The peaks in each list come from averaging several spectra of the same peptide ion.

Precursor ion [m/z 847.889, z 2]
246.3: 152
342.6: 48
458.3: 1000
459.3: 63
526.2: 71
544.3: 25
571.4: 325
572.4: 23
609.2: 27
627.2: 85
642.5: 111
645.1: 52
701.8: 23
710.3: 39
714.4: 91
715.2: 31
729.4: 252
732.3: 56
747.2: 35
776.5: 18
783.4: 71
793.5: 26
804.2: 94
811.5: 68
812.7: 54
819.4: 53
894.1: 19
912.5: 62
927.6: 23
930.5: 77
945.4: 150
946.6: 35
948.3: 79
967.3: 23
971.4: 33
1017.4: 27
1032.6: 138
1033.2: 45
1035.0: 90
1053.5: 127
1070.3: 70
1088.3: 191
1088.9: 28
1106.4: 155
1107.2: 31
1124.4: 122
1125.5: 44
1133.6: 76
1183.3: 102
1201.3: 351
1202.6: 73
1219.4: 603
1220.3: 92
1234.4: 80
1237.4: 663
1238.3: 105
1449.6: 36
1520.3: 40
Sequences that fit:
1) ETETTTSSESALPDAR - secure, 99%
Mods: none
Elemental formula: C67H111N19O32
Theoretical neutral mass: 1693.7643 Da
Bonds covered: 9 of 15
Protein: Uncharacterized serine-rich protein C18E5.07 (SPBC18E5.07, O94497)
Protein positions: 529-544
Order not fixed by the main ion series: T2-T5, S8-E9, P13-D14, A15-R16
Peak identities: 246.3 is y2+; 458.3 is y4+; 459.3 is y4+ isotope; 544.3 is b5-H2O+; 571.4 is y5+; 572.4 is y5+ isotope; 642.5 is y6+; 729.4 is y7+; 732.3 is b7-H2O+; 783.4 is y15++; 819.4 is b8-H2O+; 927.6 is y9-H2O+; 945.4 is y9+; 946.6 is y9+ isotope; 948.3 is b9-H2O+; 1032.6 is y10+; 1053.5 is b10+; 1106.4 is b11-H2O+; 1124.4 is b11+; 1125.5 is b11+ isotope; 1133.6 is y11+; 1219.4 is b12-H2O+; 1220.3 is b12-H2O+ isotope; 1237.4 is b12+; 1238.3 is b12+ isotope; 1449.6 is b14+

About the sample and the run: The sample comes from Schizosaccharomyces pombe. Fragmentation: CID. Fragment m/z values are accurate only to about 0.5.